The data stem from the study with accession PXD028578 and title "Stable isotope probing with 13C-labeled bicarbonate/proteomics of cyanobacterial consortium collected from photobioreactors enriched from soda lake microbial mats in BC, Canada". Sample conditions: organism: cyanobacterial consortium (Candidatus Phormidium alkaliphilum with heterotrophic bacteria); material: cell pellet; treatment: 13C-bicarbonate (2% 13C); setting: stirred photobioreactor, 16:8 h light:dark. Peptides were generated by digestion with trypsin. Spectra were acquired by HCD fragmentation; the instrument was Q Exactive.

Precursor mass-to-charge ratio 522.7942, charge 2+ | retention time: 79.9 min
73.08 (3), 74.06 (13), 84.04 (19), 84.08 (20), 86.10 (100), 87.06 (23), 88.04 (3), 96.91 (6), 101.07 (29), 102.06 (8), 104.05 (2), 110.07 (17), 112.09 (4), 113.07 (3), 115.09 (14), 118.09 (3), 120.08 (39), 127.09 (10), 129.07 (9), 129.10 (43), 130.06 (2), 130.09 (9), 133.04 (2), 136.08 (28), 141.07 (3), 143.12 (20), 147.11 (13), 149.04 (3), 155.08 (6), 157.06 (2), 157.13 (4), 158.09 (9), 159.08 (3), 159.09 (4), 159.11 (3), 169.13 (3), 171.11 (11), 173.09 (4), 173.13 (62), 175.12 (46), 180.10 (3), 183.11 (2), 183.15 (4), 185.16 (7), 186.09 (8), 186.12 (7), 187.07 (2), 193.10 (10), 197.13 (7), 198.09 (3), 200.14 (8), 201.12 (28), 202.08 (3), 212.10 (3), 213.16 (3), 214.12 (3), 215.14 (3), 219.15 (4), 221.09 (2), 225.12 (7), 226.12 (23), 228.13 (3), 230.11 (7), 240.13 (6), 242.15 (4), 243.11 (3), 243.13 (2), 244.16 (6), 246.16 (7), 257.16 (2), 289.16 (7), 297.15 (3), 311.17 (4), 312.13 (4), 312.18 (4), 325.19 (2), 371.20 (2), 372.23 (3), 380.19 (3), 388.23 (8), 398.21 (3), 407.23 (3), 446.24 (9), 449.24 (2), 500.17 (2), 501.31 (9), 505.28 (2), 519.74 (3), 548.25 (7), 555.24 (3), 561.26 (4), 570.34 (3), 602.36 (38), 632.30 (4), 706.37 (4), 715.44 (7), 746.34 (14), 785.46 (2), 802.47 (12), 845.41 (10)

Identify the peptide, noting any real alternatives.
GANSLTLVNR (confidence 99%)

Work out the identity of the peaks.
- immonium T, 74.06
- immonium L/I, 86.10
- immonium N, 87.06
- a2, 101.07
- immonium R-NH3, 112.09
- b2, 129.07
- y1-NH3, 158.09
- y1, 175.12
- b3, 243.11
- y2, 289.16
- b4-H2O, 312.13
- y3, 388.23
- y4, 501.31
- y5, 602.36
- y6, 715.44
- y7-NH3, 785.46

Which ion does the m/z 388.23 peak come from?
It is y3 at m/z 388.23: the last 3 residues (VNR), charge 1+.

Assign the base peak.
m/z 86.10, ion immonium L/I, the immonium ion of leucine or isoleucine.

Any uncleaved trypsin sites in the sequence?
None.

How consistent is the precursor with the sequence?
The theoretical value, m/z 522.7935, yields a relative error of +1.4 ppm.